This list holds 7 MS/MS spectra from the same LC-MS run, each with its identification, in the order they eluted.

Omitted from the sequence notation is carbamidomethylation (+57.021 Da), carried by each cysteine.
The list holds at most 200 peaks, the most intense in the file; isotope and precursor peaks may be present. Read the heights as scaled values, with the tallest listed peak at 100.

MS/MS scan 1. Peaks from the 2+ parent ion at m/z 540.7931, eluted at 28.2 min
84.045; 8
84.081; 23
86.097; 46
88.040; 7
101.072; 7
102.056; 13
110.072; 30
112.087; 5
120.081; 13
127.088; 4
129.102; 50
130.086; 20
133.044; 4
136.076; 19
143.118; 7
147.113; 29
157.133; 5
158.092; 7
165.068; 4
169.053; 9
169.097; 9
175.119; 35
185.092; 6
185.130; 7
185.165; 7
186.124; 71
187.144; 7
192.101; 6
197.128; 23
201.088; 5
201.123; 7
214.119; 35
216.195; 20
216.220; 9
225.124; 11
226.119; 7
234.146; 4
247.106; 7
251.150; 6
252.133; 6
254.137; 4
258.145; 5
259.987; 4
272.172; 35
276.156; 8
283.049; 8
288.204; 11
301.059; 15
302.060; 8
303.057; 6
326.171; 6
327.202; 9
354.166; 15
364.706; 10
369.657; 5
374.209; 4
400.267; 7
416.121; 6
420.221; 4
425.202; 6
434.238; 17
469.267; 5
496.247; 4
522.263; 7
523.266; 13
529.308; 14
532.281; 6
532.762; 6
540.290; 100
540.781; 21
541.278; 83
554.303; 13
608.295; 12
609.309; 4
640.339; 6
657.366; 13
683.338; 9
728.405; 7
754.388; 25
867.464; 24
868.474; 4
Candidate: NVIAEHEIR [0.99]
PTMs: none
Fragment assignments: 175.119 is y1; 288.204 is y2; 554.303 is y4; 683.338 is y5; 754.388 is y6; 867.464 is y7; 434.238 is y7++; 214.119 is b2; 327.202 is b3; 158.092 is y1-NH3; 186.124 is a2; 532.281 is precursor-NH3++; 84.045 is immonium E-H2O; 86.097 is immonium L/I; 102.056 is immonium E; 110.072 is immonium H; 112.087 is immonium R-NH3; 868.474 is y7 iso1

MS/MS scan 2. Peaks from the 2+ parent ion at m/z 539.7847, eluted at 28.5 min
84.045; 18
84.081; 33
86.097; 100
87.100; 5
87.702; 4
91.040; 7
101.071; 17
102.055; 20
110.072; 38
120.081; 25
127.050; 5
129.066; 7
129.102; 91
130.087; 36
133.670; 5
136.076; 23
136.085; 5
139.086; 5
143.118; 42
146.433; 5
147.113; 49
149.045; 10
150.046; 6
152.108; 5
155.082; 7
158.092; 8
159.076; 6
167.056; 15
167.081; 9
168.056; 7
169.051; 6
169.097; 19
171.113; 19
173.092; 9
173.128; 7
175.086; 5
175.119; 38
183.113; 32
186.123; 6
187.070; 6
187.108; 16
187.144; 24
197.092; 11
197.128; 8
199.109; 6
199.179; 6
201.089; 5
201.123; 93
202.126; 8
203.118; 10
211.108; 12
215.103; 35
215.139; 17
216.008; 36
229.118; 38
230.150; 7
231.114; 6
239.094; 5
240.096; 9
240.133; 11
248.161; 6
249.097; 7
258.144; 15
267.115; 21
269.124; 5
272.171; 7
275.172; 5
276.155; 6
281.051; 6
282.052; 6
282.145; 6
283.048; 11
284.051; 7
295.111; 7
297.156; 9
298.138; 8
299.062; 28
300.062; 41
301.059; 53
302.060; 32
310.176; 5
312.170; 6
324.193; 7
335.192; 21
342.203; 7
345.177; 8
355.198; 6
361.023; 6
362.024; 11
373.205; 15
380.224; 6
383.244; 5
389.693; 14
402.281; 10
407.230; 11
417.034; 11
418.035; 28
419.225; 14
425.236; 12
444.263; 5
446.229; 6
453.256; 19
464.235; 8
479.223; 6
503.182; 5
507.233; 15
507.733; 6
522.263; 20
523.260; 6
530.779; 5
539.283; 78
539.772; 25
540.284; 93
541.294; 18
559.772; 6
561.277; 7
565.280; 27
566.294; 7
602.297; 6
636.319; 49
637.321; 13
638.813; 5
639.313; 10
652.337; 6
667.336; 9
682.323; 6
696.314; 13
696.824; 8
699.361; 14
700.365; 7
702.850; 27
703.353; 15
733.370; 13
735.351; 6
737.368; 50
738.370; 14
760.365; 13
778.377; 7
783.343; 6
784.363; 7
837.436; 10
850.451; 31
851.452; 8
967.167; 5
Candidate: EVLTATESTK [0.99]
PTMs: none; Organism: Mus musculus
Fragment assignments: 147.113 is y1; 248.161 is y2; 335.192 is y3; 464.235 is y4; 565.280 is y5; 636.319 is y6; 737.368 is y7; 850.451 is y8; 229.118 is b2; 342.203 is b3; 129.102 is y1-H2O; 130.087 is y1-NH3; 230.150 is y2-H2O; 446.229 is y4-H2O; 211.108 is b2-H2O; 324.193 is b3-H2O; 425.236 is b4-H2O; 102.055 is a1; 201.123 is a2; 530.779 is precursor-H2O++; 84.045 is immonium E-H2O; 84.081 is immonium K-NH3; 86.097 is immonium L/I; 87.100 is immonium L/I iso1; 202.126 is a2 iso1; 637.321 is y6 iso1; 738.370 is y7 iso1; 851.452 is y8 iso1

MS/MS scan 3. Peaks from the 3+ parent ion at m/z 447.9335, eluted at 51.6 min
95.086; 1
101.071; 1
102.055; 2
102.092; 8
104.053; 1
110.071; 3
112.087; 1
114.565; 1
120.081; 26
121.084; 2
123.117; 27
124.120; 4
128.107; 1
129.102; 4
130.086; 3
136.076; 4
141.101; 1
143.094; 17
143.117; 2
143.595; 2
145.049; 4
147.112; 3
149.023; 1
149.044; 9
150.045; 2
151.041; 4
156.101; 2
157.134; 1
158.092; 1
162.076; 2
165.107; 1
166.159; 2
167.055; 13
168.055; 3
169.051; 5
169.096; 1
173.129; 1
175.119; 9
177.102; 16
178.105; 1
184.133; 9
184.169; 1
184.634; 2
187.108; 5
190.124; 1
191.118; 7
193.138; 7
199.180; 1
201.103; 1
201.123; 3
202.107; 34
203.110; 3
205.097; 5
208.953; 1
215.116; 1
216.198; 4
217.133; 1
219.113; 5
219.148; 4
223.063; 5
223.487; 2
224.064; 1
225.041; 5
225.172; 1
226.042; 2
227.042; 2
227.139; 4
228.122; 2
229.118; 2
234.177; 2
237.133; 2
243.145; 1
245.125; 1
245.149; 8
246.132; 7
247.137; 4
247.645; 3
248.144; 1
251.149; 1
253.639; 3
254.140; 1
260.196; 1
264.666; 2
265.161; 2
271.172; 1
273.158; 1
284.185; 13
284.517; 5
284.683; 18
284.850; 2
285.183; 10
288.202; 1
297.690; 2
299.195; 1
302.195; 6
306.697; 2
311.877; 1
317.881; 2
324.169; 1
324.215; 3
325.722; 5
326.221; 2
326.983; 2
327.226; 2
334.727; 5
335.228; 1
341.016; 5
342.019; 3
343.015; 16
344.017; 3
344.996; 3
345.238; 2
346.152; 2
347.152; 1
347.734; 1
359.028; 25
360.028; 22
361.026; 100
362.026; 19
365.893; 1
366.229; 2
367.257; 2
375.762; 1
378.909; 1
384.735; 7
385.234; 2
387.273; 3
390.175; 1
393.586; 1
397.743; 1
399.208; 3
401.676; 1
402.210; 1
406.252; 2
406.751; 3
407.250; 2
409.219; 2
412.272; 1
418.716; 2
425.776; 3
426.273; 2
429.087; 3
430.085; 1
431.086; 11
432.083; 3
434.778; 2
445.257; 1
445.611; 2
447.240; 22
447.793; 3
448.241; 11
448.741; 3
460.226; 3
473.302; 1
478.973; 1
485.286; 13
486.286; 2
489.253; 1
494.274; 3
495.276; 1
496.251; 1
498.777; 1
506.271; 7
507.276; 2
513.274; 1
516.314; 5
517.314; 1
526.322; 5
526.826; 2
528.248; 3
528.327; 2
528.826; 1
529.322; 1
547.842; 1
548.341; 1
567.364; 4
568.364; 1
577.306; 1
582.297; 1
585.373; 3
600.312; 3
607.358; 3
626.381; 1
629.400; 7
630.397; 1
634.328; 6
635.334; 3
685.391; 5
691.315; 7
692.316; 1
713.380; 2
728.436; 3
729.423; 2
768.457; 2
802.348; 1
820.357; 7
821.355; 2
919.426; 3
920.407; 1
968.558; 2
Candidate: KAQGQSILEVLR [0.90]
PTMs: none; Organism: Mus musculus
Fragment assignments: 175.119 is y1; 288.202 is y2; 387.273 is y3; 516.314 is y4; 629.400 is y5; 607.358 is y11++; 513.274 is b5; 600.312 is b6; 158.092 is y1-NH3; 406.252 is y7-H2O++; 406.751 is y7-NH3++; 496.251 is b5-NH3; 582.297 is b6-H2O; 485.286 is a5; 101.071 is immonium Q; 102.055 is immonium E; 112.087 is immonium R-NH3; 407.250 is y7-NH3++ iso1; 486.286 is a5 iso1; 517.314 is y4 iso1; 630.397 is y5 iso1
Probably co-isolated: GFAFVEYESHR (3+), giving 205.097 is b2; 399.208 is y3; 691.315 is y5; 820.357 is y6; 919.426 is y7

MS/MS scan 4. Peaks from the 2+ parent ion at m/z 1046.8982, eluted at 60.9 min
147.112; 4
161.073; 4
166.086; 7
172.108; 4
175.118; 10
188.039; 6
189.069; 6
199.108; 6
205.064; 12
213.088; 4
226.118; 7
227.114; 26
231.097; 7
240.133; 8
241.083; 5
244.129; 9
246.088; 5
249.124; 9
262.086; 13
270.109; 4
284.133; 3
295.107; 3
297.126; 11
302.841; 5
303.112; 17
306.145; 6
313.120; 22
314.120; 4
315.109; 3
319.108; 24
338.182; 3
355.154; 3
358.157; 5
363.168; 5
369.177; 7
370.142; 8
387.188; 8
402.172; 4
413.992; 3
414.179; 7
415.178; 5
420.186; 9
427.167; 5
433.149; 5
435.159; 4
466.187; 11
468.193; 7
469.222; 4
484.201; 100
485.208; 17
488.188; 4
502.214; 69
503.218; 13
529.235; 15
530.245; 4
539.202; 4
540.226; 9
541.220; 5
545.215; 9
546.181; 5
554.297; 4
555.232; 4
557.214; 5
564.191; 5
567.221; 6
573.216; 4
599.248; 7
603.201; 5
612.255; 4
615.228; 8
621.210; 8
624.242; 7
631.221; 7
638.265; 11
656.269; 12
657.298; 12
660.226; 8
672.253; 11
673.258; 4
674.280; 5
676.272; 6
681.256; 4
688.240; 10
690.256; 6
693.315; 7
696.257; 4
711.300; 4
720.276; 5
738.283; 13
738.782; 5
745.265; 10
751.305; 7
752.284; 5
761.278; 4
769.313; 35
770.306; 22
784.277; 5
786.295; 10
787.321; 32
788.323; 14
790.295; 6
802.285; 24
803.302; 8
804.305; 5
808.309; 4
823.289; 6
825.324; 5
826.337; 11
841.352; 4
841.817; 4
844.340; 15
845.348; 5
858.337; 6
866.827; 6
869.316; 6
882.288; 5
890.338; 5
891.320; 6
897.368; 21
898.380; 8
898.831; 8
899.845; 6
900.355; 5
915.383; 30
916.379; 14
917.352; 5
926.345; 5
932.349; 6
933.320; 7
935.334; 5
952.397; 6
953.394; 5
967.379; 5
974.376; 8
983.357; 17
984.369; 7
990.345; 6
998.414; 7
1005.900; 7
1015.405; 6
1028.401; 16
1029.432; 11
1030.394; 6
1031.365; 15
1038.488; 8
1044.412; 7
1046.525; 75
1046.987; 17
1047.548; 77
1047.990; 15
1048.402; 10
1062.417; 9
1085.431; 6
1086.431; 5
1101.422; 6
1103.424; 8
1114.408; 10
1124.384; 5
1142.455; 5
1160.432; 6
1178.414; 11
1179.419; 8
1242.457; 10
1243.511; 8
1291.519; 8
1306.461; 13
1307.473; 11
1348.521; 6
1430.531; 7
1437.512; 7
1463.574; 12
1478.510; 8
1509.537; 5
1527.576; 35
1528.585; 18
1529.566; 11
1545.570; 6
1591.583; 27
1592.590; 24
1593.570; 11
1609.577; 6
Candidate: EEKDPGMGAMGGMGGGM[Oxidation]GGGM[Oxidation]F [0.98]
PTMs: oxidation on M17 and oxidation on M21; Organism: Mus musculus
Fragment assignments: 166.086 is y1; 313.120 is y2; 370.142 is y3; 427.167 is y4; 631.221 is y6; 688.240 is y7; 745.265 is y8; 802.285 is y9; 933.320 is y10; 990.345 is y11; 1178.414 is y13; 1306.461 is y15; 1437.512 is y16; 1591.583 is y18; 387.188 is b3; 502.214 is b4; 787.321 is b7; 844.340 is b8; 915.383 is b9; 1291.519 is b13; 1348.521 is b14; 249.124 is y2-CH4SO; 306.145 is y3-CH4SO; 363.168 is y4-CH4SO; 420.186 is y5-CH4SO; 567.221 is y6-CH4SO; 624.242 is y7-CH4SO; 738.283 is y9-CH4SO; 926.345 is y11-CH4SO; 1114.408 is y13-CH4SO; 1430.531 is y17-CH4SO; 1527.576 is y18-CH4SO; 241.083 is b2-H2O; 369.177 is b3-H2O; 484.201 is b4-H2O; 638.265 is b6-H2O; 769.313 is b7-H2O; 770.306 is b7-NH3; 826.337 is b8-H2O; 897.368 is b9-H2O; 1028.401 is b10-H2O; 1085.431 is b11-H2O; 1142.455 is b12-H2O; 231.097 is a2; 161.073 is GM-CO internal; 189.069 is GM internal; 205.064 is GM[Oxidation] internal; 213.088 is DP internal; 244.129 is KD internal; 246.088 is GMG internal; 262.086 is GGM[Oxidation] internal; 270.109 is DPG internal; 303.112 is GGMG internal; 319.108 is GGGM[Oxidation] internal; 414.179 is PGMGA internal; 485.208 is b4-H2O iso1; 503.218 is b4 iso1; 788.323 is b7 iso1; 845.348 is b8 iso1; 898.380 is b9-H2O iso1; 916.379 is b9 iso1; 1086.431 is b11-H2O iso1; 1179.419 is y13 iso1; 1307.473 is y15 iso1; 1528.585 is y18-CH4SO iso1; 1592.590 is y18 iso1

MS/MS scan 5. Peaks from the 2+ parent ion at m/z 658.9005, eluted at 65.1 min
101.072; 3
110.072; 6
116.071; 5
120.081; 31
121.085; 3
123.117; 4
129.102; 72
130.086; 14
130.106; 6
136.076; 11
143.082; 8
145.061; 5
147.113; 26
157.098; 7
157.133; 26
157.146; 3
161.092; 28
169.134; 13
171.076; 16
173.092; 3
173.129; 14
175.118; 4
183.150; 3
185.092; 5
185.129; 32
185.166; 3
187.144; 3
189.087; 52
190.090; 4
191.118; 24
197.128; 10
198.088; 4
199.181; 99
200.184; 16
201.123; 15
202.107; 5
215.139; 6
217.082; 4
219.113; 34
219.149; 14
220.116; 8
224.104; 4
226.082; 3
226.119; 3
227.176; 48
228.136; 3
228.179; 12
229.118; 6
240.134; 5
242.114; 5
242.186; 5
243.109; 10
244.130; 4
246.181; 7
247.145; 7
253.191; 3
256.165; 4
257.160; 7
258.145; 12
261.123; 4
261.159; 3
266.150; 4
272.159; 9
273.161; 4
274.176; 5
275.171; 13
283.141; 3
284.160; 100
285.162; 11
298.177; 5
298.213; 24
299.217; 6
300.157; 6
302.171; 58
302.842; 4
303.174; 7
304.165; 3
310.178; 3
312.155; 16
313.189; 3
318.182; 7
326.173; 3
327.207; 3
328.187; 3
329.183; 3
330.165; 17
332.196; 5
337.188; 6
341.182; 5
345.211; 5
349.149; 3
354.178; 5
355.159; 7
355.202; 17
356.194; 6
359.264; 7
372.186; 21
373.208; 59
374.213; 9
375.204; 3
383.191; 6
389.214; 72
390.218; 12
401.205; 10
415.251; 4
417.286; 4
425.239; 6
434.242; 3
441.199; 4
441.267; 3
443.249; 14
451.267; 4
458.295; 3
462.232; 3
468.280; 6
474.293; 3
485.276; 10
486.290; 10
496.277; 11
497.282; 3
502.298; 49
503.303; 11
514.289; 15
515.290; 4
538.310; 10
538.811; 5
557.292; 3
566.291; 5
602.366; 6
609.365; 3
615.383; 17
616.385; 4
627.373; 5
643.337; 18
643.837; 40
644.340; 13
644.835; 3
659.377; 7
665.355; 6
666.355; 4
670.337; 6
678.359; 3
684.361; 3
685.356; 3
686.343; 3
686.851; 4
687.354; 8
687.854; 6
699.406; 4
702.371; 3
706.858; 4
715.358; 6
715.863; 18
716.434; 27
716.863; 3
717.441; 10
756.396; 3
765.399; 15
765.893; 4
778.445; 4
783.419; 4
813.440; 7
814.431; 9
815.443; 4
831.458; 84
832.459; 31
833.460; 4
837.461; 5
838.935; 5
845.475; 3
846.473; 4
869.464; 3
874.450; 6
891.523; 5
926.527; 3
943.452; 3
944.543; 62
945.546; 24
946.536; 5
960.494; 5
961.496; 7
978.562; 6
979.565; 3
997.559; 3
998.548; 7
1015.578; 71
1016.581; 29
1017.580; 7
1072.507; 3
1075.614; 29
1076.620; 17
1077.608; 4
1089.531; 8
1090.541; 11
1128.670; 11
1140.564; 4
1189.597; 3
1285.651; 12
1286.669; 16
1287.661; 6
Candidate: IKPSLIVDYLR [0.90]
PTMs: none; Organism: Mus musculus
Fragment assignments: 175.118 is y1; 451.267 is y3; 566.291 is y4; 665.355 is y5; 778.445 is y6; 891.523 is y7; 978.562 is y8; 1075.614 is y9; 538.310 is y9++; 602.366 is y10++; 242.186 is b2; 434.242 is y3-NH3; 136.076 is immonium Y; 538.811 is y9++ iso1; 666.355 is y5 iso1; 979.565 is y8 iso1; 1076.620 is y9 iso1
Probably co-isolated: TSIAIDTIINQK (2+), giving 147.113 is y1; 189.087 is b2; 275.171 is y2; 302.171 is b3; 373.208 is b4; 389.214 is y3; 486.290 is b5; 502.298 is y4; 615.383 is y5; 702.371 is b7; 716.434 is y6; 831.458 is y7; 944.543 is y8; 1015.578 is y9

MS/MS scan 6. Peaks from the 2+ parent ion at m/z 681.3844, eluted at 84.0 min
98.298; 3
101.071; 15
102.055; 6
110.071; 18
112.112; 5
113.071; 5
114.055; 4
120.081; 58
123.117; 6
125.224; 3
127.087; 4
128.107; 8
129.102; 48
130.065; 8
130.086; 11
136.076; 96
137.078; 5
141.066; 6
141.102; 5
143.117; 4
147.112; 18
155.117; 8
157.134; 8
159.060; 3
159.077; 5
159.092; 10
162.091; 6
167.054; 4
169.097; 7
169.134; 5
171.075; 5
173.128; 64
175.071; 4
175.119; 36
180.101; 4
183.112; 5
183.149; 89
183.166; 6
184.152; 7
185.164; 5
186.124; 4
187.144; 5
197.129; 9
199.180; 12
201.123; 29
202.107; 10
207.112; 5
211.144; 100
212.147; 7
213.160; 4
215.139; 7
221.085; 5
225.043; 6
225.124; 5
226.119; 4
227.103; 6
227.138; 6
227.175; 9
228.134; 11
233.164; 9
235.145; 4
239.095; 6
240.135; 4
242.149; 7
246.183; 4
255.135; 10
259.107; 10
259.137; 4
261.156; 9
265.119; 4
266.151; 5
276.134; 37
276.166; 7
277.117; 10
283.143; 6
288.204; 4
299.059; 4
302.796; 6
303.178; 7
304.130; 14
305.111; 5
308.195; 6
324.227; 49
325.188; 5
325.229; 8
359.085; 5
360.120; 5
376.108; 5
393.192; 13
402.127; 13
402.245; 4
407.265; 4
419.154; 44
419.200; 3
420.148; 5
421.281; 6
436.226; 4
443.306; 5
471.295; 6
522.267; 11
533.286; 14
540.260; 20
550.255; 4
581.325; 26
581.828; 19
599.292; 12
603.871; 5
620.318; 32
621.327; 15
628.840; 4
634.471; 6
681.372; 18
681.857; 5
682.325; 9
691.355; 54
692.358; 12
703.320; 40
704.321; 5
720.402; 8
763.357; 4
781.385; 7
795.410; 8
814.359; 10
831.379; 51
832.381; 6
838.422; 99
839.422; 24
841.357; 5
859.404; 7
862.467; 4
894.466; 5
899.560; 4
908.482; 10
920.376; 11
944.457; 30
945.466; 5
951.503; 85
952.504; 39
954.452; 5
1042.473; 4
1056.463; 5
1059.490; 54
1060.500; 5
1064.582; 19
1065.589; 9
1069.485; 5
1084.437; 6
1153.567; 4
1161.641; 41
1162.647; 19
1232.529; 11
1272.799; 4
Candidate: TVPLLFASMVQR [0.99]
PTMs: none; Organism: Mus musculus
Fragment assignments: 175.119 is y1; 303.178 is y2; 402.245 is y3; 533.286 is y4; 620.318 is y5; 691.355 is y6; 838.422 is y7; 951.503 is y8; 1064.582 is y9; 1161.641 is y10; 581.325 is y10++; 201.123 is b2; 183.112 is b2-H2O; 173.128 is a2; 324.227 is PLL internal; 471.295 is PLLF internal; 101.071 is immonium Q; 120.081 is immonium F; 325.229 is PLL internal iso1; 581.828 is y10++ iso1; 621.327 is y5 iso1; 692.358 is y6 iso1; 839.422 is y7 iso1; 952.504 is y8 iso1; 1065.589 is y9 iso1; 1162.647 is y10 iso1

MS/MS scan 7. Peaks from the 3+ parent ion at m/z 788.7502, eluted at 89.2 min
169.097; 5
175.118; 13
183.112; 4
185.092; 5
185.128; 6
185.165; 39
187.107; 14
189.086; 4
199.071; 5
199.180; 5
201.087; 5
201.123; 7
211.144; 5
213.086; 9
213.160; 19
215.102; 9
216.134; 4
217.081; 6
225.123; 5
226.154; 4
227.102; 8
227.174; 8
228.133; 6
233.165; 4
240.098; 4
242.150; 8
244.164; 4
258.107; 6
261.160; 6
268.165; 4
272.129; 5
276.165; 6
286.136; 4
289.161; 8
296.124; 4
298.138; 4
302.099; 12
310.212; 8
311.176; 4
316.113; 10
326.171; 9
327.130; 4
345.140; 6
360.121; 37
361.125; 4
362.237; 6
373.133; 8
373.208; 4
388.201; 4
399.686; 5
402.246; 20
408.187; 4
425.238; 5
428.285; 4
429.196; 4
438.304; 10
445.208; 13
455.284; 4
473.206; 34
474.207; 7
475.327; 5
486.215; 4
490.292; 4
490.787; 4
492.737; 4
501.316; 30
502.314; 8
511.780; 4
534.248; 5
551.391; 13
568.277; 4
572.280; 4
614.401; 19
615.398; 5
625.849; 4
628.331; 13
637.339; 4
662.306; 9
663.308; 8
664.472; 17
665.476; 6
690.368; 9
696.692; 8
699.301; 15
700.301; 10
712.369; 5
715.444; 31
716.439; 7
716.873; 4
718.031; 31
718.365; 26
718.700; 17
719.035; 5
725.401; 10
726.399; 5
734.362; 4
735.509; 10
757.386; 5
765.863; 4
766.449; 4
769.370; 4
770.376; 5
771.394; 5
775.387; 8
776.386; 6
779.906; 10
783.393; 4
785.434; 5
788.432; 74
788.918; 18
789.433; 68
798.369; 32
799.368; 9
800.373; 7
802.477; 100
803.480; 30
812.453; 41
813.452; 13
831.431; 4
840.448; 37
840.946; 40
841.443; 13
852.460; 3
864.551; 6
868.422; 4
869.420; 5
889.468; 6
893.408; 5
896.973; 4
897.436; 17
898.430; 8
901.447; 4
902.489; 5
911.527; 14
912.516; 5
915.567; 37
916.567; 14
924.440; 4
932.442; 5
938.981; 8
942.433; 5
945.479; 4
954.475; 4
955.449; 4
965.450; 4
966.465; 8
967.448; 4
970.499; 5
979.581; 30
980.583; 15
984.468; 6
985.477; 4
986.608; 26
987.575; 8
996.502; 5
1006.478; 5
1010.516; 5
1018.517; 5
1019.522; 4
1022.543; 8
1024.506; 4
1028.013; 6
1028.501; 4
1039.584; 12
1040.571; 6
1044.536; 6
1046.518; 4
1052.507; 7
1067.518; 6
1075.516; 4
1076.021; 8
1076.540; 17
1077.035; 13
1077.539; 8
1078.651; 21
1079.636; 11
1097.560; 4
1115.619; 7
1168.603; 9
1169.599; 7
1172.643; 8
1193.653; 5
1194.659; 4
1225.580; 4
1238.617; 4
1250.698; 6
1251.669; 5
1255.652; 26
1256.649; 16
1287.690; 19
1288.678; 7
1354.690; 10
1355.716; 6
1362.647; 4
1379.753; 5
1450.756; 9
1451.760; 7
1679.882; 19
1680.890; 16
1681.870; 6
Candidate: LVPDM[Oxidation]IPEVVSEQVSSYLSKK [0.99]
PTMs: oxidation on M5; Organism: Mus musculus
Fragment assignments: 362.237 is y3; 475.327 is y4; 812.453 is y7; 911.527 is y8; 1039.584 is y9; 1168.603 is y10; 1255.652 is y11; 628.331 is y11++; 1679.882 is y15; 840.448 is y15++; 896.973 is y16++; 970.499 is y17++; 1028.013 is y18++; 1076.540 is y19++; 718.031 is y19+++; 213.160 is b2; 310.212 is b3; 425.238 is b4; 572.280 is b5; 1010.516 is b9; 1022.543 is y9-NH3; 511.780 is y9-NH3++; 1238.617 is y11-NH3; 783.393 is y14-NH3++; 831.431 is y15-H2O++; 1067.518 is y19-H2O++; 185.165 is a2; 326.171 is PEV internal; 327.130 is SEQ-H2O internal; 345.140 is SEQ internal; 360.121 is PDM[Oxidation] internal; 473.206 is PDM[Oxidation]I internal; 699.301 is PDM[Oxidation]IPE internal; 361.125 is PDM[Oxidation] internal iso1; 474.207 is PDM[Oxidation]I internal iso1; 700.301 is PDM[Oxidation]IPE internal iso1; 718.365 is y19+++ iso1; 718.700 is y19+++ iso2; 719.035 is y19+++ iso3; 813.452 is y7 iso1; 840.946 is y15++ iso1; 841.443 is y15++ iso2; 1077.035 is y19++ iso1; 1077.539 is y19++ iso2; 1169.599 is y10 iso1; 1256.649 is y11 iso1; 1680.890 is y15 iso1
Probably co-isolated: KPLVIIAEDVDGEALSTLVLNR (3+), giving 175.118 is y1; 226.154 is b2; 289.161 is y2; 402.246 is y3; 438.304 is b4; 501.316 is y4; 551.391 is b5; 614.401 is y5; 664.472 is b6; 715.444 is y6; 735.509 is b7; 802.477 is y7; 864.551 is b8; 915.567 is y8; 979.581 is b9; 1078.651 is b10; 1250.698 is b12; 1287.690 is y12

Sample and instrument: The biological material was derived from Mus musculus. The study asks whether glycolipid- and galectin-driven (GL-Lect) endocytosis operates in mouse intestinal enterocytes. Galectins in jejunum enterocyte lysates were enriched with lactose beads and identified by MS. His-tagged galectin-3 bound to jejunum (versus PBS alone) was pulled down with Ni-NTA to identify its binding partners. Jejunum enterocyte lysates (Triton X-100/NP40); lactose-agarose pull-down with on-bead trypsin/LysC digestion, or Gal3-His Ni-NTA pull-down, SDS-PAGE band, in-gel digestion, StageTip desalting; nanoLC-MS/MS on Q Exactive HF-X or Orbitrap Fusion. The sample: strain: C57BL/6; material: jejunum enterocytes. Proteins were proteolysed with trypsin. How were the ions fragmented? By HCD.